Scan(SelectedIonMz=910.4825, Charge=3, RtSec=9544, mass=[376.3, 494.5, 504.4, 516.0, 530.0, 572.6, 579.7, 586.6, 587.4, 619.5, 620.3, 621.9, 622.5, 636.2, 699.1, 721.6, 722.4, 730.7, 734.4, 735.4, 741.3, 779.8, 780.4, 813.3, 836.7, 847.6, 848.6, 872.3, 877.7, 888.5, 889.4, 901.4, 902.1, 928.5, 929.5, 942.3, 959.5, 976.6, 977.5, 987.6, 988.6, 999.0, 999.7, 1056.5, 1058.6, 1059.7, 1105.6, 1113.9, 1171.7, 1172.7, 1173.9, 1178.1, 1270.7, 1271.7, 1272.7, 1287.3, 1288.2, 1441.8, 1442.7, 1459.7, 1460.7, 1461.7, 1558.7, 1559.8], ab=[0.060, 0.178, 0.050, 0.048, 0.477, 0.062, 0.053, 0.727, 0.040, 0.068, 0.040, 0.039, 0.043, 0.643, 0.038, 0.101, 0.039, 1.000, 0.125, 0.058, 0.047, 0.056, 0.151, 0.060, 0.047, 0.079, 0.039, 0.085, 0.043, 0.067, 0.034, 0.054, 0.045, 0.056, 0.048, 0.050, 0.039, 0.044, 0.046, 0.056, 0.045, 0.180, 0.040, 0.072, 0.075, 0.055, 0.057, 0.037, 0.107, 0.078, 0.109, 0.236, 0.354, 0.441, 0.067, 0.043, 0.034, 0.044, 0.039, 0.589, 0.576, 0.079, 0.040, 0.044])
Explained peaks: y(1) = 376.3; y(2) = 504.4; y(3) = 619.5; y(4) = 734.4; y(5) = 847.6; y(6) = 976.6; y(7) = 1105.6; y(10) = 1459.7; y(10) 2+ = 730.7; y(11) = 1558.7; y(11) 2+ = 779.8; y(13) 2+ = 872.3; y(18) 2+ = 1173.9; y(20) 2+ = 1287.3; b(6) = 741.3; b(7) = 888.5; b(8) = 987.6; b(8) 2+ = 494.5; b(9) = 1058.6; b(9) 2+ = 530.0; b(10) = 1171.7; b(10) 2+ = 586.6; b(11) = 1270.7; b(11) 2+ = 636.2; b(15) 2+ = 877.7; b(17) 2+ = 999.0; b(20) 2+ = 1178.1; y(10)-H2O 2+ = 721.6; y(4) isotope = 735.4; y(5) isotope = 848.6; b(7) isotope = 889.4; b(8) isotope = 988.6; b(9) isotope = 1059.7; b(10) isotope = 1172.7; y(10) isotope = 1460.7; y(11) isotope = 1559.8
First choice: RNIPPYFVALVPQEEELDDQK[TMT6plex]
Chance of being right: 99%
Close rivals: none
Modified residues: a TMT 6/10/11-plex tag on K21 | Formula: C121[13C]4H194N29[15N]O38 | Monoisotopic mass: 2728.4275 Da | Matched intensity: 78% | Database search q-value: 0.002 | Protein's organism: Homo sapiens | Observed mass: 2728.426 Da | Residues the ladder does not order: N2-I3, P4-Y6, P12-E14

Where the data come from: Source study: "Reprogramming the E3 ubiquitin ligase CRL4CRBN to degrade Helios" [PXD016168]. The sample was sourced from Homo sapiens. Experimental condition: run type: fraction series; strain: Jurkat; material: cells; health: T-cell acute lymphoblastic leukemia cell line; time: 4 hours; tmt channels: vehicle (DMSO) x3, ALV1 1 µM, ALV2 1 µM; fraction: 9. Proteins were subjected to digestion with trypsin. Peptides were fragmented with CID and the spectra were recorded on Orbitrap Fusion Lumos. Fragments were measured at unit resolution, so match them within 0.5 m/z.